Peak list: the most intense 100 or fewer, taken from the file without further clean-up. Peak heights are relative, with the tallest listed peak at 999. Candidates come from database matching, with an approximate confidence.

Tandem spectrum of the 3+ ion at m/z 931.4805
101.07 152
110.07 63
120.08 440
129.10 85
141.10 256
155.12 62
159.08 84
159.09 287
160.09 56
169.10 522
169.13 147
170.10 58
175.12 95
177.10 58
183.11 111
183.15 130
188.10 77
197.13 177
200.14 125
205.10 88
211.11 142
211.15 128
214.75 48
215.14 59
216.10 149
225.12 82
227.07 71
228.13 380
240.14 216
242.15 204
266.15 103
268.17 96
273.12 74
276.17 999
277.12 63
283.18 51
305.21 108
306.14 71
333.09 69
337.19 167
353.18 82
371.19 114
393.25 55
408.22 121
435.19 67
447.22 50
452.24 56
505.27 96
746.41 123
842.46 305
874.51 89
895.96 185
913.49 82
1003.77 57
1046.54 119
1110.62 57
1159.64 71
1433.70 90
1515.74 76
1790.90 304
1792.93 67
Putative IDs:
* INTGFELQVPLFC[+57.0215]NIGDKIEIDTR | 90%
Mods: carbamidomethylation on C13; Monoisotopic mass: 2791.4215 Da; Precursor error: -0.6 ppm; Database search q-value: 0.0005
Peaks accounted for:
y2: 276.17
imm(F): 120.08
b2: 228.13
y15: 1790.90
y15++: 895.96
imm(Q): 101.07
b2-NH3: 211.11
a2: 200.14
y6: 746.41
y9: 1046.54
int ELQ: 371.19
y1: 175.12
y12: 1433.70
y7: 874.51
int ELQ-H2O: 353.18
int NTG: 273.12
int TGF: 306.14
y10: 1159.64
int TGFE: 435.19
int GFEL: 447.22

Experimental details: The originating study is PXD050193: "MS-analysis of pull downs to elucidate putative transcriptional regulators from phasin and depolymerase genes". Taxon: Cupriavidus necator H16. Digestion enzyme: trypsin. For these measurements the instrument was Q Exactive HF. Multiply charged fragments may be listed at their singly charged m/z, since the data were charge-deconvoluted.